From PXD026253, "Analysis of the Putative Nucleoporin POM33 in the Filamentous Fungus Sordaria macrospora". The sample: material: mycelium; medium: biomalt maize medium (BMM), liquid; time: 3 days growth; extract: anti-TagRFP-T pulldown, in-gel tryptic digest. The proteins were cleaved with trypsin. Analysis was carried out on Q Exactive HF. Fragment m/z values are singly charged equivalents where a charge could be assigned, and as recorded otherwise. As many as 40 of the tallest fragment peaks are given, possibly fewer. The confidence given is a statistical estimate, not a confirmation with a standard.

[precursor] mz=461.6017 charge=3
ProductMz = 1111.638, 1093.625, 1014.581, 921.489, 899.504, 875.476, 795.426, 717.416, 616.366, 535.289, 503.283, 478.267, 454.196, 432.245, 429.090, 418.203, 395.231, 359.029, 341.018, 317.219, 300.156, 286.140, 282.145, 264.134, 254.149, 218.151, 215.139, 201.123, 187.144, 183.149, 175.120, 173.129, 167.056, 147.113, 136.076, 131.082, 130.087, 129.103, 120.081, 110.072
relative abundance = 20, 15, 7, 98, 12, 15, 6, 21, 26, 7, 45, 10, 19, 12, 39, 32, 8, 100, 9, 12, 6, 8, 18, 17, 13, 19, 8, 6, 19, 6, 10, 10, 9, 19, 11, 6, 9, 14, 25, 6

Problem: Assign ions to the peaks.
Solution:
129.103 y1-H2O
130.087 y1-NH3
131.082 a2
147.113 y1
201.123 y2-NH3
218.151 y2
254.149 b3-H2O
264.134 internal PPS-H2O
282.145 internal PPS
286.140 internal ADV
300.156 internal IAD
317.219 y3
395.231 internal SLPP
432.245 y4
503.283 y5
535.289 b6-H2O
616.366 y6
717.416 y7
1014.581 y10
1093.625 y11-H2O
1111.638 y11

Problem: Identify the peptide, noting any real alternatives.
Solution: ASLPPSLTIADVAK
Confidence in the match: 0.99

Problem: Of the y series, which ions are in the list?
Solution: y1, y2, y3, y4, y5, y6, y7, y10 and y11.

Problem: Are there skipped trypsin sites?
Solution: Count: 0.

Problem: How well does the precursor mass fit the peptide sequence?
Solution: Theoretical m/z = 461.6012, thus error = +1.1 ppm.